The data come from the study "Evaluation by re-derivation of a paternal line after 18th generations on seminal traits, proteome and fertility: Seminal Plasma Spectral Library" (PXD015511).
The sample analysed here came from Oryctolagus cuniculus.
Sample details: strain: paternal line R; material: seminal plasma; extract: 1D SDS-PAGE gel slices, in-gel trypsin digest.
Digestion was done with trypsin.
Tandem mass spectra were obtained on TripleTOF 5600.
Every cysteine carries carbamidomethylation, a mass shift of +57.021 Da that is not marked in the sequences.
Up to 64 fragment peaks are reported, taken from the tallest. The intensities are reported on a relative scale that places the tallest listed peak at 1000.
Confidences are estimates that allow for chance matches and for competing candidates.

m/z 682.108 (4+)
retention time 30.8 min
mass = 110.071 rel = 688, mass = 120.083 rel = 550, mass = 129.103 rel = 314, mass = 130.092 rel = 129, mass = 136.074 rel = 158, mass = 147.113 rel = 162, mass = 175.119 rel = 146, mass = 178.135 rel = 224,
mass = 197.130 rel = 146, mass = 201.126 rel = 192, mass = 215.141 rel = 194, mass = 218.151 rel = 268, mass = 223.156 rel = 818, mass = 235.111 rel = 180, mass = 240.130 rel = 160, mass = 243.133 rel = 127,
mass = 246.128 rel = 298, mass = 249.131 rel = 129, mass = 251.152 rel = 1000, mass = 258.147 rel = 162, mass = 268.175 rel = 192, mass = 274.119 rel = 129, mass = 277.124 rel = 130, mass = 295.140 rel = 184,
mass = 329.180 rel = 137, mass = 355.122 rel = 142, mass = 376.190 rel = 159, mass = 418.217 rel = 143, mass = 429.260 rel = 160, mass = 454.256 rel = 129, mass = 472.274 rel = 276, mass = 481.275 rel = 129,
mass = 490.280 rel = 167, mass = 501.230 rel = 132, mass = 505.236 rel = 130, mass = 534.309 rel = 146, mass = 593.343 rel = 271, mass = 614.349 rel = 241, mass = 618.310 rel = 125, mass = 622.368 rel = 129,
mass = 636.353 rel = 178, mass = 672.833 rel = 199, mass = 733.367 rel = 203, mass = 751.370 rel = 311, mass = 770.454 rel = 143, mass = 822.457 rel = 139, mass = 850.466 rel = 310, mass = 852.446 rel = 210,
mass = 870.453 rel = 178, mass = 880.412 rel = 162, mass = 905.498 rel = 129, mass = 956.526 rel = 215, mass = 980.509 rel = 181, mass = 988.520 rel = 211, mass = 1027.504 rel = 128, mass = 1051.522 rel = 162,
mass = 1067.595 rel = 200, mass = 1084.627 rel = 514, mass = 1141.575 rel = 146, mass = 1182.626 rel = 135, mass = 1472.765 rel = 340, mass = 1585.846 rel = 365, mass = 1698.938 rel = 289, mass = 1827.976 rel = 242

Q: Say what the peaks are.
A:
147.113	y1 +K
218.151	y2 +A
614.349	y6
770.454	y7 +R
1084.627	y10 +GTR
1472.765	y13 +CLD
1585.846	y14 +L
1698.938	y15 +L
1827.976	y16 +E
251.152	b2 +HL
636.353	b5 +KQE
751.370	b6 +D
376.190	b6^2
129.103	y1-H2O
201.126	y2-NH3
329.180	y3-H2O
1067.595	y10-NH3
534.309	y10-NH3^2
1182.626	y11-NH3
905.498	y16-H2O^2
490.280	b4-NH3
733.367	b6-H2O
505.236	b8-H2O^2
223.156	a2
197.130	int PV
215.141	int EL-CO
243.133	int EL
501.230	int KQED
110.071	Imm-H
120.083	Imm-F

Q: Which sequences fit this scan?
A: HLKQEDFELLCLDGTRRPVAEAK (99%)

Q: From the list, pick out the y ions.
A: y1, y2, y6, y7, y10, y13, y14, y15 and y16.